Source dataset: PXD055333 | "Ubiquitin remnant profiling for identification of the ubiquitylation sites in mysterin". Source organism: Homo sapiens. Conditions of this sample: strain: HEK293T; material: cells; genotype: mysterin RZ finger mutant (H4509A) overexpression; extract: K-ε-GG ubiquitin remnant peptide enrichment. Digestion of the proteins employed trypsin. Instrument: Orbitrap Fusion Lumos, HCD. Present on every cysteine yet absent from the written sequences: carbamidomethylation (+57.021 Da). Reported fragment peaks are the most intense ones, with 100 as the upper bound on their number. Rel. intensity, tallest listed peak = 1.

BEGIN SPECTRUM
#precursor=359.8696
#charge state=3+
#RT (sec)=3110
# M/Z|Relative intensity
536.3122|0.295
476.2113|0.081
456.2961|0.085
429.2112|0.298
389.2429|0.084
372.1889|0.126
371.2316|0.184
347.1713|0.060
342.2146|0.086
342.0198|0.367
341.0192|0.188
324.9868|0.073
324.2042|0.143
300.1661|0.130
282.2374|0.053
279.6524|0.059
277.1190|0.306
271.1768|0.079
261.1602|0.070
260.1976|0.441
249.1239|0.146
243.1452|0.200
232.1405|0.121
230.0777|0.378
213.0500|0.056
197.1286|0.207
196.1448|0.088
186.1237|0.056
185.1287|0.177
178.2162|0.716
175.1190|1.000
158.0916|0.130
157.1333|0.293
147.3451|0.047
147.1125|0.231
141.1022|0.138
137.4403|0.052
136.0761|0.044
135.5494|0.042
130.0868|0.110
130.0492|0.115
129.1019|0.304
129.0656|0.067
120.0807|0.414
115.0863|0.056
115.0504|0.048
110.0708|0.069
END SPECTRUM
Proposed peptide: K(+114.04)GEIFELK
Probability correct: 99%
Also possible: nothing close
Formula: C49H80N12O15; Theoretical neutral mass: 1076.5866 Da; Mass error: +0.3 ppm; Intensity explained: 29%; Bond coverage: 6 of 7; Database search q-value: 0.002; Measured neutral mass: 1076.587 Da
Fragment assignments: 260.1976 [y2]; 120.0807 [immonium F]; 129.1019 [y1-H2O]; 429.2112 [b3]; 536.3122 [y4]; 147.1125 [y1]; 371.2316 [y3-H2O]; 300.1661 [b2]; 130.0868 [y1-NH3]; 389.2429 [y3]